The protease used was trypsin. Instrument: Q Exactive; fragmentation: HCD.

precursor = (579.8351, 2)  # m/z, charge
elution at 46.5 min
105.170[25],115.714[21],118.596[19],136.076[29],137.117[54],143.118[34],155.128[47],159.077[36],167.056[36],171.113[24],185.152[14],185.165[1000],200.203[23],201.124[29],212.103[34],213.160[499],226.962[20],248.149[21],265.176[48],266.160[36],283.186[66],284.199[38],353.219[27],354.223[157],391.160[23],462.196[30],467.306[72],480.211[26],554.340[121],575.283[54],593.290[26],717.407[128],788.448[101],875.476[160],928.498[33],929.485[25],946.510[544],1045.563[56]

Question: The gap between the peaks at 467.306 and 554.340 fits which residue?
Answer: The peaks are 87.034 apart, matching serine (S) with residue mass 87.032.

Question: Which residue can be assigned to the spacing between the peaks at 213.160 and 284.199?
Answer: Taking the difference yields 71.039, in agreement with alanine (A), residue mass 71.037.

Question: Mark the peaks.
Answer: 155.128 y1 +K[Label:13C(6)15N(2)]; 283.186 y2 +Q; 354.223 y3 +A; 467.306 y4 +I; 554.340 y5 +S; 717.407 y6 +Y; 788.448 y7 +A; 875.476 y8 +S; 946.510 y9 +A; 1045.563 y10 +V; 213.160 b2 +LV; 284.199 b3 +A; 137.117 y1-H2O; 265.176 y2-H2O; 266.160 y2-NH3; 928.498 y9-H2O; 929.485 y9-NH3; 353.219 b4-H2O; 185.165 a2; 143.118 int(VA-CO); 159.077 int(AS); 171.113 int(VA); 201.124 int(SI); 136.076 Imm-Y

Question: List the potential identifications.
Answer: {"LVASAYSIAQK[Label:13C(6)15N(2)]": 0.99}

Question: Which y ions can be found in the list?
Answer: y1, y2, y3, y4, y5, y6, y7, y8, y9 and y10.